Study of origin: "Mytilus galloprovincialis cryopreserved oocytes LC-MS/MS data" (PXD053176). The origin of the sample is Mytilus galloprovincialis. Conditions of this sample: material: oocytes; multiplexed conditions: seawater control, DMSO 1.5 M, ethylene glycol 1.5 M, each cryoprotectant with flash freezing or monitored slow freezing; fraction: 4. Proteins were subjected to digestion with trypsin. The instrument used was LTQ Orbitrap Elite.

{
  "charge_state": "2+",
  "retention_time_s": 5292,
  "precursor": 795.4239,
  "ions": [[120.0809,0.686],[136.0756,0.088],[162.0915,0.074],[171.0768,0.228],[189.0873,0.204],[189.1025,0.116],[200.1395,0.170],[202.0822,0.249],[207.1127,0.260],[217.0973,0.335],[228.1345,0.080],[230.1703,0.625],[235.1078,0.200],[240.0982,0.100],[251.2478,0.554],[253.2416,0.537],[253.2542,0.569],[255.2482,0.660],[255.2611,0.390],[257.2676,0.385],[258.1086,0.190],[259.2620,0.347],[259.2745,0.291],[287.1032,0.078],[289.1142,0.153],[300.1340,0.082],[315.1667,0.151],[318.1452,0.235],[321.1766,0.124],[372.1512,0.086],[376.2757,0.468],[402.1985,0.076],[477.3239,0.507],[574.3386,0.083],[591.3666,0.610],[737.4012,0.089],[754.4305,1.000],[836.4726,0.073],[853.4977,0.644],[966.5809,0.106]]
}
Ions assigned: 376.2757 is y(1), 477.3239 is y(2), 591.3666 is y(3), 754.4305 is y(4), 853.4977 is y(5), 966.5809 is y(6), 235.1078 is b(2), 574.3386 is y(3)-17, 737.4012 is y(4)-17, 836.4726 is y(5)-17, 217.0973 is b(2)-18, 318.1452 is b(3)-18, 207.1127 is a(2), 171.0768 is int(ST-18), 189.0873 is int(ST), 200.1395 is int(NI-28), 202.0822 is int(SN), 228.1345 is int(NI), 289.1142 is int(SSN), 315.1667 is int(SNI), 402.1985 is int(SSNI), 120.0809 is imm(F), 136.0756 is imm(Y), 230.1703 is intact tag
Candidate sequences:
#1 FSTSSNIVYNTK(+229.16) | almost certain
Modified residues: a TMT 6/10/11-plex tag on K12; Calculated mass: 1588.8300 Da; Precursor error: +2.1 ppm; Bond coverage: 7 of 11; From protein: VWFD domain-containing protein (MGAL_10B092382A, A0A8B6HNF8); Position in protein: 817-828; Organism: Mytilus galloprovincialis; Precursor neutral mass: 1588.833 Da; Residues the ladder does not order: F1-S2, T3-N6